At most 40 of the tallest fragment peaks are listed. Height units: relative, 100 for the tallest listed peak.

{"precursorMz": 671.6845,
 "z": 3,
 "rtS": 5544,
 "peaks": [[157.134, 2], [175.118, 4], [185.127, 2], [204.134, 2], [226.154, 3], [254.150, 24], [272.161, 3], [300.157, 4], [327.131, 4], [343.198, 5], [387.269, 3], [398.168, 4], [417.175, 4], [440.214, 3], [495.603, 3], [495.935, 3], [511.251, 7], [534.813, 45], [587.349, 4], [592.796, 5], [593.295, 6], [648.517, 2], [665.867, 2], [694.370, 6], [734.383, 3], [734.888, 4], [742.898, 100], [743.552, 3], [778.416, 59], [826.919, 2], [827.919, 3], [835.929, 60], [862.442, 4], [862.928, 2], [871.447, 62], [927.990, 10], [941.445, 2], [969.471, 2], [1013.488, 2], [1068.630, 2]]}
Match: GTIADAPGFDPLRDAEVLR [high, 99%]
Mods: none
Chemical formula: C88H141N25O29
Theoretical neutral mass: 2012.0327 Da
Mass error: -0.5 ppm
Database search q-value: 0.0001
Precursor neutral mass: 2012.032 Da
Stretches of unproven order: G1-T2, G8-D10, P11-D14, A15-E16, V17-L18
Peak labels: 175.118 (y1+), 387.269 (y3+), 587.349 (y5+), 534.813 (y9++), 694.370 (y12++), 742.898 (y13++), 778.416 (y14++), 835.929 (y15++), 871.447 (y16++), 927.990 (y17++), 272.161 (b3+), 343.198 (b4+), 734.383 (y13-NH3++), 826.919 (y15-H2O++), 862.442 (y16-H2O++), 862.928 (y16-NH3++), 254.150 (b3-H2O+), 440.214 (b5-H2O+), 511.251 (b6-H2O+), 157.134 (IA-CO internal), 185.127 (IA internal), 300.157 (IAD internal), 417.175 (PGFD internal), 734.888 (y13-NH3++ isotope)

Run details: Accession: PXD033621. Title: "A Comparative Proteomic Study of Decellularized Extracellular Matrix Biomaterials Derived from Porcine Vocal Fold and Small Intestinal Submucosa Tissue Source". organism=Sus scrofa. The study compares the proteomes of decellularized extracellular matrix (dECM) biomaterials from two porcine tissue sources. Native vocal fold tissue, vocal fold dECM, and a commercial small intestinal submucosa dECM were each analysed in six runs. The sample: material: small intestinal submucosa; treatment: decellularized (commercial). The proteins underwent trypsin digestion. Acquisition instrument: Orbitrap Fusion.